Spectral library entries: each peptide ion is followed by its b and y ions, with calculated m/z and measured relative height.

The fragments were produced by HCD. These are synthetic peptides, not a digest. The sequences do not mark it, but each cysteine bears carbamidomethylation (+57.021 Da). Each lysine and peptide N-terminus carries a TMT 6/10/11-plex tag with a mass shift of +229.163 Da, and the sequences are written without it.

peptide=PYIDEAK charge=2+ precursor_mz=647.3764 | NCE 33
327.223:40 b1
376.276:549 y1
447.313:529 y2
490.286:420 b2
576.355:999 y3
603.370:390 b3
691.382:639 y4
718.397:899 b4
804.466:320 y5
847.440:280 b5
918.477:190 b6
967.530:160 y6

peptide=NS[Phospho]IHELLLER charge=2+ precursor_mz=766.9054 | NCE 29
175.119:999 y1
304.162:230 y2
344.213:579 b1
417.246:240 y3
445.702:180 b5^2
502.244:270 b6^2
511.211:290 b2
530.330:210 y4
558.786:200 b7^2
615.328:70 b8^2
643.414:500 y5
679.850:120 b9^2
761.354:140 b4
772.456:280 y6
890.397:150 b5
909.515:589 y7
1022.599:659 y8
1189.598:90 y9

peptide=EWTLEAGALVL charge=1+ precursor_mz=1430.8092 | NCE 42
359.213:999 b1
545.292:569 b2
646.340:559 b3
759.424:210 b4
888.466:290 b5
959.504:80 b6
1016.525:100 b7
1087.562:40 b8

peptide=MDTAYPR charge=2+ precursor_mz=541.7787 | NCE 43
175.119:620 y1
272.172:689 y2
361.211:276 b1
435.235:121 y3
476.238:844 b2
506.272:121 y4
577.285:844 b3
607.320:879 y5
648.322:999 b4
722.347:121 y6
811.386:190 b5

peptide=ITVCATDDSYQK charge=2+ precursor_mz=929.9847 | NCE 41
343.254:949 b1
376.276:609 y1
444.302:999 b2
504.334:320 y2
543.370:340 b3
667.398:150 y3
703.401:320 b4
754.430:300 y4
774.438:120 b5
869.457:130 y5
875.486:40 b6
984.484:60 y6
990.513:100 b7
1085.531:60 y7
1105.540:150 b8
1156.568:40 y8
1192.572:50 b9
1316.599:30 y9
1415.667:10 y10
1516.715:20 y11

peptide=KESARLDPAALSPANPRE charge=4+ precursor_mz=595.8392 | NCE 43
294.218:20 b1^2
304.162:10 y2
342.177:60 y6^2
344.219:150 b5^3
358.739:30 b2^2
381.913:30 b6^3
401.214:130 y3
420.255:999 b7^3
437.774:70 b4^2
452.606:40 b8^3
476.285:70 b9^3
499.965:80 b10^3
515.824:90 b5^2
537.659:10 b11^3
566.670:10 b12^3
572.366:20 b6^2
586.294:150 y5
587.428:10 b1
629.880:370 b7^2
678.406:20 b8^2
683.347:250 y6
713.925:100 b9^2
749.443:100 b10^2
770.379:120 y7
805.985:20 b11^2
849.501:10 b12^2
874.540:10 b4
883.463:40 y8
954.500:20 y9
1122.590:200 y11

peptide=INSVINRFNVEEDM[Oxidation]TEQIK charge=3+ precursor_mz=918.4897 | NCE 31
343.254:200 b1
376.276:699 y1
489.360:200 y2
617.418:200 y3
643.398:100 b4
644.372:100 b9^2
746.461:200 y4
756.482:100 b5
758.428:200 b11^2
822.949:200 b12^2
847.509:100 y5
880.462:999 b13^2
994.544:200 y6
1133.055:100 b17^2
1189.597:100 b18^2
1206.107:200 y18^2